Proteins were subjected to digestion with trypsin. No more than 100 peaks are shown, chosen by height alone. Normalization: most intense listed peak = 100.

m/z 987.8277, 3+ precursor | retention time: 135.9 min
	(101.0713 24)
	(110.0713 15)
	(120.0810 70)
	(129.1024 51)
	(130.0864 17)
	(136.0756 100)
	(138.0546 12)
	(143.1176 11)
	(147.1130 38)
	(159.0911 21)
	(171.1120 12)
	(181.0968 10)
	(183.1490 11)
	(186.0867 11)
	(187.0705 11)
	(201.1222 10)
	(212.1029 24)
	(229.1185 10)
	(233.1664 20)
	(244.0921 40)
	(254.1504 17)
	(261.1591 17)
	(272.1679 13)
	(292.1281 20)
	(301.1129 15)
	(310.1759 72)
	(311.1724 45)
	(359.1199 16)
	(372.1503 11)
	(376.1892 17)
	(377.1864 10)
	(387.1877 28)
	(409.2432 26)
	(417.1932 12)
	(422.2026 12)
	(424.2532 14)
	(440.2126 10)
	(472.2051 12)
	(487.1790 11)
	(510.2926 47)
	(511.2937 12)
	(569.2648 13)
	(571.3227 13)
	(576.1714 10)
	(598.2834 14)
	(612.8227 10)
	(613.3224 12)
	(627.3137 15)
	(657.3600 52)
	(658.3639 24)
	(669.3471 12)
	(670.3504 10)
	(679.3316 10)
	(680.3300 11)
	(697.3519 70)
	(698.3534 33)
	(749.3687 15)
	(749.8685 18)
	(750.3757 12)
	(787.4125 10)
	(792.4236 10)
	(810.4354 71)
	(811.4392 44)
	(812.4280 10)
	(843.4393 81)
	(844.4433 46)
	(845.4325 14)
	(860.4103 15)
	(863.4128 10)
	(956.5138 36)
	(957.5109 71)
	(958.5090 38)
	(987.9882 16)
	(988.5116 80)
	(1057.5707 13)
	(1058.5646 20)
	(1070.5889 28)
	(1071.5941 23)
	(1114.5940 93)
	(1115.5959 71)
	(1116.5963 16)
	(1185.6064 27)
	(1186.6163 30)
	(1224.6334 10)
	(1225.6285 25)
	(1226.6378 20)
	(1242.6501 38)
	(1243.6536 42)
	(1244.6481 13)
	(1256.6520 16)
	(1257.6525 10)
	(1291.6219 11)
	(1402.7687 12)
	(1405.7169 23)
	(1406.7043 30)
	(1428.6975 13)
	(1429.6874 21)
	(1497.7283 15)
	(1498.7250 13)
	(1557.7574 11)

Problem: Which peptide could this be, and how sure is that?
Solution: KEEPNVLFLDAGDQYQGTIWFTVYK
Estimated confidence: 99%

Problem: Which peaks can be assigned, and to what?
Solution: immonium Y at 136.0756 | y9 at 1114.5940 | y6 at 843.4393 | y2 at 310.1759 | b7 at 810.4354 | b8 at 957.5109 | y9 isotope at 1115.5959 | immonium F at 120.0810 | b6 at 697.3519 | y5 at 657.3600 | y1-H2O at 129.1024 | y4 at 510.2926 | y6 isotope at 844.4433 | internal PNV at 311.1724 | b7 isotope at 811.4392 | y10 isotope at 1243.6536 | internal DQ at 244.0921 | y10 at 1242.6501 | b8 isotope at 958.5090 | y1 at 147.1130 | y7 at 956.5138 | b6 isotope at 698.3534 | b10 isotope at 1186.6163 | b3 at 387.1877 | b9 at 1070.5889 | b10 at 1185.6064 | y3 at 409.2432 | y10-NH3 at 1225.6285 | internal PN at 212.1029 | immonium Q at 101.0713 | y5 isotope at 658.3639 | y11 at 1405.7169 | b9 isotope at 1071.5941 | immonium W at 159.0911 | internal LF-CO at 233.1664 | internal QY at 292.1281 | y10-NH3 isotope at 1226.6378 | internal LF at 261.1591 | y1-NH3 at 130.0864 | internal FLD at 376.1892 | internal DAGD at 359.1199 | y9 2nd isotope at 1116.5963 | b11 at 1256.6520 | internal GDQ at 301.1129 | b15++ at 860.4103 | internal PNVL at 424.2532 | b5 at 598.2834 | y10 2nd isotope at 1244.6481 | y8 at 1057.5707 | internal PNVLF at 571.3227 | b13 at 1428.6975 | y10-NH3++ at 613.3224 | y4 isotope at 511.2937 | internal DA at 187.0705 | internal AGDQ at 372.1503 | b6-NH3 at 680.3300 | internal QG at 186.0867 | internal TV at 201.1222 | y10-H2O at 1224.6334 | b11 isotope at 1257.6525 | y10-H2O++ at 612.8227 | b7-H2O at 792.4236 | internal LD at 229.1185 | internal EPNV at 440.2126

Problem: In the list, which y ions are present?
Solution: y1, y2, y3, y4, y5, y6, y7, y8, y9, y10 and y11.

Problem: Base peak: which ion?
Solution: mz=136.0756; ion=immonium Y; description=the immonium ion of tyrosine

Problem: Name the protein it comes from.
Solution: 5'-nucleotidase (Nt5e, Q61503), residues 75 to 99; number of other genes with the same peptide: 1.

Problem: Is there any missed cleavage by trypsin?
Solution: 1, on the C-terminal side of K1.